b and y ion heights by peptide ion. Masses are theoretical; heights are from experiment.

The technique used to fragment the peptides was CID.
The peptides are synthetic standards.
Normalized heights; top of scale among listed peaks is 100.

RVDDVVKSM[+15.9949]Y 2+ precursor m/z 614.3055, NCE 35
(182.081,30.8) = y1
(329.117,19.9) = y2
(416.149,3.0) = y3
(429.207,0.3) = y7^2
(450.251,12.1) = b8^2
(486.721,32.1) = y8^2
(523.769,47.5) = b9^2
(536.255,3.5) = y9^2
(585.299,5.4) = b5
(643.312,17.2) = y5
(684.367,0.5) = b6
(742.380,2.4) = y6
(812.462,0.5) = b7
(857.407,1.6) = y7
(899.495,42.7) = b8
(972.434,24.9) = y8
(1046.530,100.0) = b9

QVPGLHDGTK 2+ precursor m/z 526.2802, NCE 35
(228.134,0.1) = b2
(248.160,0.1) = y2
(305.182,0.1) = y3
(325.187,0.1) = b3
(374.193,0.1) = b7^2
(382.208,0.1) = b4
(412.717,100.0) = y8^2
(420.209,0.2) = y4
(453.227,0.1) = b9^2
(462.251,0.4) = y9^2
(557.268,0.4) = y5
(632.352,0.5) = b6
(670.352,0.2) = y6
(727.373,0.4) = y7
(747.378,0.1) = b7
(804.400,0.1) = b8
(824.426,4.8) = y8
(905.448,0.4) = b9
(923.495,0.2) = y9

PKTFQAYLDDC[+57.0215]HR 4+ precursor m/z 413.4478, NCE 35
(156.593,4.4) = y2^2
(158.074,1.4) = y3^3
(164.105,0.4) = b3^2
(175.119,17.8) = y1
(196.417,2.0) = y4^3
(226.155,7.7) = b2
(236.608,100.0) = y3^2
(237.639,8.9) = b4^2
(272.454,1.8) = y6^3
(294.121,73.9) = y4^2
(301.668,3.6) = b5^2
(312.178,26.0) = y2
(326.808,17.6) = y7^3
(327.203,17.6) = b3
(337.187,11.0) = b6^2
(350.487,3.8) = y8^3
(351.635,26.0) = y5^2
(393.173,10.4) = y9^3
(408.177,25.9) = y6^2
(418.719,3.2) = b7^2
(442.196,7.8) = y10^3
(472.209,16.4) = y3
(474.271,6.5) = b4
(475.261,7.0) = b8^2
(489.709,92.2) = y7^2
(518.577,18.4) = y12^3
(525.227,76.8) = y8^2
(532.774,38.1) = b9^2
(587.235,16.6) = y4
(589.256,5.6) = y9^2
(590.288,59.5) = b10^2
(602.330,5.1) = b5
(662.791,0.9) = y10^2
(670.303,1.0) = b11^2
(673.367,10.0) = b6
(702.262,25.0) = y5
(713.314,2.9) = y11^2
(777.362,0.1) = y12^2
(815.346,7.4) = y6
(836.430,5.3) = b7
(949.514,0.3) = b8
(978.410,0.1) = y7
(1049.447,0.2) = y8

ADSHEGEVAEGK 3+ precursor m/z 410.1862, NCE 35
(147.113,1.4) = y1
(167.092,0.1) = y3^2
(187.071,12.0) = b2
(202.611,4.6) = y4^2
(204.134,11.6) = y2
(206.085,0.4) = b4^2
(252.145,10.6) = y5^2
(270.606,2.2) = b5^2
(274.103,0.7) = b3
(299.117,1.8) = b6^2
(316.666,1.9) = y6^2
(333.177,14.9) = y3
(345.177,2.6) = y7^2
(363.638,19.1) = b7^2
(404.214,100.0) = y4
(409.698,0.7) = y8^2
(448.691,3.8) = b9^2
(478.228,4.6) = y9^2
(503.282,19.9) = y5
(513.212,12.4) = b10^2
(521.744,80.2) = y10^2
(540.205,5.2) = b5
(579.257,30.6) = y11^2
(597.226,1.8) = b6
(632.325,0.9) = y6
(689.346,1.1) = y7
(726.269,13.8) = b7
(818.389,0.7) = y8
(825.337,3.5) = b8
(896.374,0.3) = b9

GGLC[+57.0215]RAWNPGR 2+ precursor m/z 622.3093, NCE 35
(175.119,2.8) = y1
(228.134,3.0) = b3
(232.140,1.6) = y2
(308.155,0.6) = b6^2
(315.161,0.4) = y5^2
(329.193,47.7) = y3
(388.165,4.2) = b4
(401.195,1.2) = b7^2
(428.730,8.4) = y7^2
(443.236,29.0) = y4
(458.216,1.4) = b8^2
(508.746,27.4) = y8^2
(535.253,5.7) = b10^2
(544.266,22.1) = b5
(593.799,8.0) = y10^2
(615.303,9.8) = b6
(629.315,27.0) = y5
(700.353,56.2) = y6
(801.382,25.8) = b7
(856.454,2.9) = y7
(915.425,100.0) = b8
(1012.478,1.5) = b9
(1016.484,0.5) = y8
(1069.500,37.5) = b10

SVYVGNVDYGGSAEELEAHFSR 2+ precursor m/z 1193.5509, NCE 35
(350.171,2.3) = b3
(409.219,8.7) = y3
(449.239,2.5) = b4
(506.261,1.6) = b5
(546.278,21.9) = y4
(617.315,30.7) = y5
(620.304,4.9) = b6
(638.302,0.5) = y11^2
(695.323,3.1) = y13^2
(719.372,10.1) = b7
(746.358,26.9) = y6
(776.855,3.0) = y14^2
(834.368,12.0) = y15^2
(834.399,12.0) = b8
(859.442,26.1) = y7
(883.903,2.7) = y16^2
(940.924,11.4) = y17^2
(969.435,33.1) = y18^2
(988.485,29.5) = y8
(989.445,8.3) = b19^2
(997.463,5.3) = b9
(1018.969,30.8) = y19^2
(1054.484,5.1) = b10
(1100.501,68.0) = y20^2
(1106.495,2.7) = b21^2
(1111.505,7.2) = b11
(1117.527,21.5) = y9
(1188.564,0.6) = y10
(1198.537,0.4) = b12
(1269.575,2.9) = b13
(1275.596,17.0) = y11
(1332.618,24.4) = y12
(1389.639,77.1) = y13
(1398.617,2.2) = b14
(1527.660,4.0) = b15
(1552.703,100.0) = y14
(1640.744,6.7) = b16
(1667.730,84.1) = y15
(1766.798,14.0) = y16
(1769.786,6.6) = b17
(1840.824,5.2) = b18
(1880.841,7.8) = y17
(1937.862,22.5) = y18
(1977.882,14.6) = b19

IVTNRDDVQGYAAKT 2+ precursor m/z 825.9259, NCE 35
(248.160,4.6) = y2
(314.207,0.6) = b3
(319.198,4.9) = y3
(390.235,7.9) = y4
(419.227,0.2) = y8^2
(457.241,1.1) = b8^2
(476.740,0.1) = y9^2
(521.270,1.5) = b9^2
(534.254,0.4) = y10^2
(549.781,5.2) = b10^2
(553.298,3.5) = y5
(584.352,5.6) = b5
(610.320,16.8) = y6
(612.304,0.9) = y11^2
(631.312,10.0) = b11^2
(666.831,11.6) = b12^2
(669.326,3.0) = y12^2
(699.378,18.9) = b6
(702.349,7.4) = b13^2
(719.850,19.1) = y13^2
(738.378,6.8) = y7
(766.397,6.5) = b14^2
(769.384,2.5) = y14^2
(814.405,39.3) = b7
(837.446,17.9) = y8
(913.474,29.6) = b8
(952.473,12.0) = y9
(1041.532,48.0) = b9
(1067.500,3.7) = y10
(1098.554,22.6) = b10
(1223.601,0.8) = y11
(1261.617,47.9) = b11
(1332.654,58.3) = b12
(1337.644,0.9) = y12
(1403.691,100.0) = b13
(1438.692,3.5) = y13
(1531.786,0.3) = b14

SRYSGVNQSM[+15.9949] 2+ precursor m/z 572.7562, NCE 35
(166.053,6.7) = y1
(244.140,7.2) = b2
(253.085,32.7) = y2
(276.132,0.1) = b5^2
(381.144,10.3) = y3
(407.204,11.6) = b3
(446.717,1.6) = b8^2
(490.233,9.3) = b9^2
(494.236,17.8) = b4
(495.187,78.5) = y4
(529.240,0.4) = y9^2
(551.257,7.0) = b5
(594.255,3.9) = y5
(650.326,100.0) = b6
(651.277,37.0) = y6
(738.309,9.4) = y7
(764.369,27.1) = b7
(892.427,51.4) = b8
(901.372,11.6) = y8
(979.459,34.4) = b9